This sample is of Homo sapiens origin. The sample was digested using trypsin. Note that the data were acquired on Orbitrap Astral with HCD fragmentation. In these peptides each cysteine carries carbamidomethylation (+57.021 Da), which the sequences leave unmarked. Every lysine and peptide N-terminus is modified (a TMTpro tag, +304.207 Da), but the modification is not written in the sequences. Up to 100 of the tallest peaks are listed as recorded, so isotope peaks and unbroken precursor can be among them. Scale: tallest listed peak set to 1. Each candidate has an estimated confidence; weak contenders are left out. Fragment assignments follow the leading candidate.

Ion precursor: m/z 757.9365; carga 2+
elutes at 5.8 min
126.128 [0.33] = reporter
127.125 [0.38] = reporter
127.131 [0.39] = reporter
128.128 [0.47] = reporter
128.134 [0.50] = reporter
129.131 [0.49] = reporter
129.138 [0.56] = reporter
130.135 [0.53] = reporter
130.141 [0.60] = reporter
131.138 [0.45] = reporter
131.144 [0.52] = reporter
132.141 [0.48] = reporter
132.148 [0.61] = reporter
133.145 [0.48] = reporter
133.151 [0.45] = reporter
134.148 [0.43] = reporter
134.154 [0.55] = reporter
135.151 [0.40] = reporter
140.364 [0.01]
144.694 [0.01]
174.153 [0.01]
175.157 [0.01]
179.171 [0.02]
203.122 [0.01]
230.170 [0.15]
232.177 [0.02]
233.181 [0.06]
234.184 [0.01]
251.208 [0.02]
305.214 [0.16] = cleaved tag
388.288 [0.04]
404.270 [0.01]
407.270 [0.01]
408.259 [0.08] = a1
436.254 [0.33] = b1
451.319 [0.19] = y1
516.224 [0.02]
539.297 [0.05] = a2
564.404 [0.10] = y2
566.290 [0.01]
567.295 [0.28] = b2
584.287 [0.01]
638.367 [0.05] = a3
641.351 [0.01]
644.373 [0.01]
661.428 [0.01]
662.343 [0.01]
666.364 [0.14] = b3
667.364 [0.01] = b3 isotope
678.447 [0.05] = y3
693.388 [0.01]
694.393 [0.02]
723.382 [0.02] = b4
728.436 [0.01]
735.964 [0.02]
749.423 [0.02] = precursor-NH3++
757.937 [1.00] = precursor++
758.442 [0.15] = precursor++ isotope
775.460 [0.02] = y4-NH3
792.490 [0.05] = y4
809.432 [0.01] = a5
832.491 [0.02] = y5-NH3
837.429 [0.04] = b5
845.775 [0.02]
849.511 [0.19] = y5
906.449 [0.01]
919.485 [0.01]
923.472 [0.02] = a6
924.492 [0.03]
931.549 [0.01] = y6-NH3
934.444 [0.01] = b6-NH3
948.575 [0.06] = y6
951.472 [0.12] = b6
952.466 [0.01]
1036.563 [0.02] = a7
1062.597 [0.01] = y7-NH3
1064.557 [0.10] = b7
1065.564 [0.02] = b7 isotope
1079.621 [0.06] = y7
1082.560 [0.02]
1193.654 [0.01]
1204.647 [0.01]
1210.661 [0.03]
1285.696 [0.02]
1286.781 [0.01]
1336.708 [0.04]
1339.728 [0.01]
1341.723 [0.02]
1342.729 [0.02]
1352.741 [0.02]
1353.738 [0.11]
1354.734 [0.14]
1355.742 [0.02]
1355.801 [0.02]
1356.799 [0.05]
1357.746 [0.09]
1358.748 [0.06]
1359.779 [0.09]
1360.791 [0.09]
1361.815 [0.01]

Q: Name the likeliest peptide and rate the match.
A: {"MMVGNNLK": "99%"}

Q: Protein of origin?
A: Calcineurin subunit B type 1 (PPP3R1, P63098), residues 118 to 125.

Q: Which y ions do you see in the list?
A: y1, y2, y3, y4, y5, y6 and y7.

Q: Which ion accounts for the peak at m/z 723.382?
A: The ion b4 gives the peak at m/z 723.382; it corresponds to the first 4 residues (MMVG), charge 1+.